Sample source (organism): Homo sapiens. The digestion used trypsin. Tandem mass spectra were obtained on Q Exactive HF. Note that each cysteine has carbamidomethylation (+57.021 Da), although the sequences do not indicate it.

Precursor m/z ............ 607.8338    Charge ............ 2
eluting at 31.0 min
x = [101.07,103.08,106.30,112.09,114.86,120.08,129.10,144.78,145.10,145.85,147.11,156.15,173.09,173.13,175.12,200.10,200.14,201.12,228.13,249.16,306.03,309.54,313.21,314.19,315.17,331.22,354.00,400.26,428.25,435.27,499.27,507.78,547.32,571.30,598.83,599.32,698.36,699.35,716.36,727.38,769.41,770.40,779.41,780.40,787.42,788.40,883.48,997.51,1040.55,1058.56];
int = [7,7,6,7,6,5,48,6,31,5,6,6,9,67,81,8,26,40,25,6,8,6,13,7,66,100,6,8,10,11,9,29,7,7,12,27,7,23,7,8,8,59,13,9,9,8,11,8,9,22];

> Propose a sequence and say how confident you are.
{"SLNIAQAADRR": "very high"}

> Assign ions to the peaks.
ion	m/z
Q immonium	101.07
R-NH3 immonium	112.09
a2	173.13
y1	175.12
internal-AQ	200.10
internal-LN-CO	200.14
b2	201.12
internal-LN	228.13
y2-H2O	313.21
y2-NH3	314.19
b3	315.17
y2	331.22
b4	428.25
y4-H2O	499.27
y9^2	507.78
y5-NH3	571.30
precursor-H2O^2	598.83
precursor-NH3^2	599.32
y6-H2O	698.36
y6-NH3	699.35
b8	769.41
y7-NH3	770.40
y7	787.42
y8-NH3	883.48
y9-NH3	997.51
b10	1040.55

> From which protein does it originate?
Unconventional myosin-VIIb (MYO7B, Q6PIF6), residues 385 to 395.